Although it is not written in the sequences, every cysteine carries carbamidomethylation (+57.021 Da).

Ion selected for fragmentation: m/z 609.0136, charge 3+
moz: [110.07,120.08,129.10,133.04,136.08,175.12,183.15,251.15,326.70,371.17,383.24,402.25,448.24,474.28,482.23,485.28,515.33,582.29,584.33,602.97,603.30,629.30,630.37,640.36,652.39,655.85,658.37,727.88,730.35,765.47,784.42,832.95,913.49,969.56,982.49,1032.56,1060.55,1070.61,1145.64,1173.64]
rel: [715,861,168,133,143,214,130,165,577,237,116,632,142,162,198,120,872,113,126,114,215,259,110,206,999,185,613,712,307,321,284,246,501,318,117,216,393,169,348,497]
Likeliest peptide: VRFAPSPTGFLHLGGLR
Estimated confidence: 99%
Modified residues: none
Elemental formula: C85H133N25O20
Mass error: +1.7 ppm
Intensity explained: 74%
Cleavages seen: 10 of 16
Source protein: Nondiscriminating glutamyl-tRNA synthetase EARS2, mitochondrial (EARS2, Q5JPH6)
Organism: Homo sapiens
Fragment annotation:
m/z 110.07: imm H
m/z 120.08: b2-NH3²⁺
m/z 175.12: y1
m/z 251.15: int(LH)
m/z 326.70: y6²⁺
m/z 383.24: y7²⁺
m/z 402.25: y4
m/z 448.24: b9-H2O²⁺
m/z 474.28: b4
m/z 485.28: y9²⁺
m/z 515.33: y5
m/z 584.33: y11²⁺
m/z 630.37: a6
m/z 640.36: b6-H2O
m/z 652.39: y6
m/z 655.85: b12²⁺
m/z 658.37: b6
m/z 765.47: y7
m/z 913.49: b9
m/z 969.56: y9
m/z 1032.56: a10
m/z 1060.55: b10
m/z 1070.61: y10
m/z 1145.64: a11
m/z 1173.64: b11

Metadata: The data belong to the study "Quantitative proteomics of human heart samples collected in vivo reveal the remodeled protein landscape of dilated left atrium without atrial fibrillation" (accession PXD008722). The sample material stems from Homo sapiens. Experimental condition: material: right atrium biopsy; clinical group: mitral valve regurgitation; fraction: 7. Digestion protease: trypsin. The measurements used Q Exactive as the mass spectrometer and HCD for fragmentation.